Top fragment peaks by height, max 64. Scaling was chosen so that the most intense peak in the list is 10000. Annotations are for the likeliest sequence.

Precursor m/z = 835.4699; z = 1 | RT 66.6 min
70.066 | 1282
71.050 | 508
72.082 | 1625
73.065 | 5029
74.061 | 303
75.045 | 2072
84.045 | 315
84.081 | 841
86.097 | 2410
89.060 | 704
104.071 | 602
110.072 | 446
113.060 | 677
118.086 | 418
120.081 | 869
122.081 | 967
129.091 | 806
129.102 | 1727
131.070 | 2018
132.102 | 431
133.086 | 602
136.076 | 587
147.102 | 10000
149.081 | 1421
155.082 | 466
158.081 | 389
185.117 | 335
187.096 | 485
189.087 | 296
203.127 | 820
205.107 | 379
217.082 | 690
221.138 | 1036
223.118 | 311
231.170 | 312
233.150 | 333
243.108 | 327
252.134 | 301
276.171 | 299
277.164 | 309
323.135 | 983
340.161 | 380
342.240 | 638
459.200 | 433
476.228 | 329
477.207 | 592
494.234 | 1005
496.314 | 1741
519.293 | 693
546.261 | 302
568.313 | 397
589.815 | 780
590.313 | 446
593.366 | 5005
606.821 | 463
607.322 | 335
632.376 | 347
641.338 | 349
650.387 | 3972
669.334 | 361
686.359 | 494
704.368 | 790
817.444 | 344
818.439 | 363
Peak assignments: {"593.366": "y6", "650.387": "y7", "86.097": "L/I immonium", "496.314": "y5", "70.066": "P immonium", "494.234": "b6", "323.135": "b4-NH3", "704.368": "b8", "342.240": "y3", "477.207": "b6-NH3", "686.359": "b8-H2O", "132.102": "y1", "340.161": "b4", "818.439": "prec-NH3", "476.228": "b6-H2O", "243.108": "b3", "84.045": "Q-NH3 immonium", "252.134": "int. GPP"}
Shortlist:
1. GQGPPGPIL (99%)
Calculated mass: 834.4600 Da
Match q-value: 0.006
Protein's organism: Homo sapiens

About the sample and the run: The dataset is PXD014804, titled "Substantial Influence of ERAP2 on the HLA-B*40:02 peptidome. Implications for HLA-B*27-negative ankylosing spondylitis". The specimen is from Homo sapiens. Measurement was carried out with no protease digestion. Instrument: Q Exactive; fragmentation: HCD.